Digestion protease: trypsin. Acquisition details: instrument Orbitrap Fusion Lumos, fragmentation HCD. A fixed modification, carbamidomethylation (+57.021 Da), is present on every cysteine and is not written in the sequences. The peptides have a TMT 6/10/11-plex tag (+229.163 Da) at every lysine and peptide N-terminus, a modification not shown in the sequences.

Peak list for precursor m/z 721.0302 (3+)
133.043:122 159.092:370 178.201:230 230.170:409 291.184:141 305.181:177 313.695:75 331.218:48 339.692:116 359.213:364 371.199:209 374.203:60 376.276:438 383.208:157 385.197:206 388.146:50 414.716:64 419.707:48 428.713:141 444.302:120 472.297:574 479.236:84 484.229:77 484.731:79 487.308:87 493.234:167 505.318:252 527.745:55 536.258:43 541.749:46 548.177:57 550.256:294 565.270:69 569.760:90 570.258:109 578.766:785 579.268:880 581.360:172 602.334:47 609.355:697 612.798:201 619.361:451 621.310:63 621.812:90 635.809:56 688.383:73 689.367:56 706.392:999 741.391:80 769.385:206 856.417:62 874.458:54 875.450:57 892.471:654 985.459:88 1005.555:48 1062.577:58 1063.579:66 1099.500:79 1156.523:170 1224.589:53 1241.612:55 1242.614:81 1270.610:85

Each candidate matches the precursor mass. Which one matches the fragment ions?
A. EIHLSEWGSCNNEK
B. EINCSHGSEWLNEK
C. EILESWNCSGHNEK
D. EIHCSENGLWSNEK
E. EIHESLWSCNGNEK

D = EIHCSENGLWSNEK.

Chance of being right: 0.99
Explained peaks:
m/z 376.276: y1 +K
m/z 505.318: y2 +E
m/z 619.361: y3 +N
m/z 706.392: y4 +S
m/z 892.471: y5 +W
m/z 1005.555: y6 +L
m/z 1062.577: y7 +G
m/z 359.213: b1 +E
m/z 472.297: b2 +I
m/z 609.355: b3 +H
m/z 305.181: b3++
m/z 769.385: b4 +C
m/z 385.197: b4++
m/z 856.417: b5 +S
m/z 428.713: b5++
m/z 985.459: b6 +E
m/z 493.234: b6++
m/z 1099.500: b7 +N
m/z 550.256: b7++
m/z 1156.523: b8 +G
m/z 578.766: b8++
m/z 487.308: y2-H2O
m/z 602.334: y3-NH3
m/z 688.383: y4-H2O
m/z 689.367: y4-NH3
m/z 874.458: y5-H2O
m/z 875.450: y5-NH3
m/z 419.707: b5-H2O++
m/z 484.229: b6-H2O++
m/z 569.760: b8-H2O++
m/z 570.258: b8-NH3++
m/z 331.218: a1
m/z 444.302: a2
m/z 581.360: a3
m/z 741.391: a4
m/z 388.146: SENG internal
m/z 133.043: Imm-C(cam)
m/z 159.092: Imm-W
m/z 230.170: intact tag
m/z 484.731: b6-H2O++ 13C
m/z 579.268: b8++ 13C
m/z 1063.579: y7 13C